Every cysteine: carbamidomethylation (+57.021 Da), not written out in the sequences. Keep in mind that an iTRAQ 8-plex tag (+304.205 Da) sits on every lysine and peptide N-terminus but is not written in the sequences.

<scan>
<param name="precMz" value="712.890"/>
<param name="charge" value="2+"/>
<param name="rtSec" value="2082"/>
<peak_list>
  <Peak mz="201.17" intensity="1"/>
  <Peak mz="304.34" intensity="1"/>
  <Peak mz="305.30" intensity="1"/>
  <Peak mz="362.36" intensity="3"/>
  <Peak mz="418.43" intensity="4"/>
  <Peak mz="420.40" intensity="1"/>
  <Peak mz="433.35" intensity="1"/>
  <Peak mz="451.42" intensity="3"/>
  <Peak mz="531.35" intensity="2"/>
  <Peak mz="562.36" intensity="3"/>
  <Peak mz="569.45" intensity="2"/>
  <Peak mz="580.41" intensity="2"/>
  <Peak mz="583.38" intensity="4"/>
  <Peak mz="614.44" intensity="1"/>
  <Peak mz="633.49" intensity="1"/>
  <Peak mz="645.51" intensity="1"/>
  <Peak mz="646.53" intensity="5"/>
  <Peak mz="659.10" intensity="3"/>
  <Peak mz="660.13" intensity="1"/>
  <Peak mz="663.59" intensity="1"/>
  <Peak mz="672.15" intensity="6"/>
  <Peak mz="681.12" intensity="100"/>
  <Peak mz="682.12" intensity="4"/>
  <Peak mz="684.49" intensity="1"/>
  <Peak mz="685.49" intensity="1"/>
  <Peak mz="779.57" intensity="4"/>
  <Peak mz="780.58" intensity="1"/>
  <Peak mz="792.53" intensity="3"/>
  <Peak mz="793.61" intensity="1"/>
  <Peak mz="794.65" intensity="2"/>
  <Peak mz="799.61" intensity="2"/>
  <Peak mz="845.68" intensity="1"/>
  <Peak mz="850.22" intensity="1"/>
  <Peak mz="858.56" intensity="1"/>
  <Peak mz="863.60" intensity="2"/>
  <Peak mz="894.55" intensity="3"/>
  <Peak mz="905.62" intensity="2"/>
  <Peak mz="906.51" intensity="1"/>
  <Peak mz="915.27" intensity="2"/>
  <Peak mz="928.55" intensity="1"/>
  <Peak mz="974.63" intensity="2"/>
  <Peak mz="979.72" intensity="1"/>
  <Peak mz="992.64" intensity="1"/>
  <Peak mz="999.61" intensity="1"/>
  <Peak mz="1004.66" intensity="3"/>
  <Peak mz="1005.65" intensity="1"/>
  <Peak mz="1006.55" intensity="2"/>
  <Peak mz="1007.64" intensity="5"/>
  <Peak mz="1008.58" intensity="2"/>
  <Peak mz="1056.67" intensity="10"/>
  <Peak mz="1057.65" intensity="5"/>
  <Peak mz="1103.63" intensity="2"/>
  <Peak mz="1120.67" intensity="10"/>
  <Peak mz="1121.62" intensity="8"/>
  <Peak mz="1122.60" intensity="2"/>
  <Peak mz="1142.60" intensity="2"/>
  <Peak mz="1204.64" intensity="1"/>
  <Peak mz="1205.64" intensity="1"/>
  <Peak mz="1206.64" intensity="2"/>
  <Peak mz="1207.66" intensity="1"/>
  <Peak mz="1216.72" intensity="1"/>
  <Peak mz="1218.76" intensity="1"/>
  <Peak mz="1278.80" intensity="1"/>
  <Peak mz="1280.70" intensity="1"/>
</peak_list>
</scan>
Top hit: GAETELVVM(ox)R (very likely, 90%)
Formula: C53[13C]7H105N16[15N]O20S
Theoretical neutral mass: 1423.7648 Da
Share of listed intensity explained: 7%
Bond coverage: 4 of 9
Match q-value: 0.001
Residues the ladder does not order: A2-E3, T4-E5, L6-V7, V8-R10
Peak identities: 362.36: b(1), 562.36: b(3), 792.53: b(5), 1004.66: b(7), 646.53: b(4)-NH3, 793.61: b(5) isotope, 1005.65: b(7) isotope

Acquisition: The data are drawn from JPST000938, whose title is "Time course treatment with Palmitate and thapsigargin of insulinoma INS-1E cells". Organism of origin: Rattus rattus. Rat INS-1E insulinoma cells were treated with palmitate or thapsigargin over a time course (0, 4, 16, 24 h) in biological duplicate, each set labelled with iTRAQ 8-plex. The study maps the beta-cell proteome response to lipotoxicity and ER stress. Conditions of this sample: material: INS-1E insulinoma cells; strain: INS-1E. Digest: trypsin. Mass spectrometer LTQ Orbitrap Velos, fragmentation CID. Fragment masses are of low resolution, good to about 0.5 m/z.